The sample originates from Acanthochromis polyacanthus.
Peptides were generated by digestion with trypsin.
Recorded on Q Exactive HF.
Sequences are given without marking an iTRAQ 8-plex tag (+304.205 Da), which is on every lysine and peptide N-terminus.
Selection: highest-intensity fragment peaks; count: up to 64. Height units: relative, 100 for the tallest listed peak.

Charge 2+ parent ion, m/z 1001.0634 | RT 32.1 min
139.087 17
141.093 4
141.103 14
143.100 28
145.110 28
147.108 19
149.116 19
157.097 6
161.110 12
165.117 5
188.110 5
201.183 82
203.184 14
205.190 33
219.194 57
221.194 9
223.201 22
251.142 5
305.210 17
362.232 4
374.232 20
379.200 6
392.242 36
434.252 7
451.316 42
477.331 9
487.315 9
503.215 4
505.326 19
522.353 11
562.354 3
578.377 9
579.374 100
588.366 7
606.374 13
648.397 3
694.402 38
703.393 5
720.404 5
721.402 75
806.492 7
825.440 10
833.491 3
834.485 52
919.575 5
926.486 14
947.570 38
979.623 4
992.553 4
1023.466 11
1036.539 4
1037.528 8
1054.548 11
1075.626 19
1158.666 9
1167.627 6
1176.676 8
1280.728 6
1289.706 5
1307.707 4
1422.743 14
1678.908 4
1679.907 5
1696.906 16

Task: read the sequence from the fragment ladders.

Neutral precursor mass: 2000.112 Da, from m/z 1001.0634 at charge 2+.

y series, C-terminal end first, starting from the mass of water plus a proton (19.018):
y1 451.316: +432.298 = K(+304.21)
y2 522.353: +71.037 = A
y3 579.374: +57.021 = G
y4 694.402: +115.028 = a mass that would fit D
y5 825.440: +131.038 = M
y6 926.486: +101.046 = T
y7 1054.548: +128.062 = Q
y8 1167.627: +113.079 = L/I
y9 1280.728: +113.101 = L/I
Step from the final y ion to the whole peptide (MH+): 720.39 = an unassigned stretch

From the N-terminus, the b series, with one proton (1.007) as its origin:
b1 392.242: +391.235 = S with the terminal +304.21
b2 505.326: +113.084 = L/I
b3 606.374: +101.048 = T
b4 721.402: +115.028 = D
b5 834.485: +113.083 = L/I
b6 947.570: +113.085 = L/I
b7 1075.626: +128.056 = Q
b8 1176.676: +101.050 = T
b9 1307.707: +131.031 = M
b10 1422.743: +115.036 = a mass that would fit D
Subtract the last b ion from the whole peptide (MH+, less water): 560.37 = perhaps K(+304.21) + Q (order unknown)

Result: SLTDLLQTM[115.036]GAK, incomplete where a mass is shown. Leu and Ile weigh the same, so both are written L.

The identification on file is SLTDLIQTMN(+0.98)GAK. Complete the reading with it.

Gap 115.036 -> N(+0.98) (115.027)
Peptide mass: 2000.107 Da (calculated).

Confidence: very strong
Peak assignments: y1 at 451.32; y2 at 522.35; y3 at 579.37; y4 at 694.40; y5 at 825.44; y6 at 926.49; y7 at 1054.55; y8 at 1167.63; y9 at 1280.73; b1 at 392.24; b2 at 505.33; b3 at 606.37; b4 at 721.40; b5 at 834.49; b6 at 947.57; b7 at 1075.63; b8 at 1176.68; b9 at 1307.71; b10 at 1422.74; y3-NH3 at 562.35; y7-H2O at 1036.54; y7-NH3 at 1037.53; b2-H2O at 487.32; b3-H2O at 588.37; b4-H2O at 703.39; b8-H2O at 1158.67; b9-H2O at 1289.71; a2 at 477.33; a3 at 578.38; a5 at 806.49; a6 at 919.58; precursor-NH3++ at 992.55; whole tag at 305.21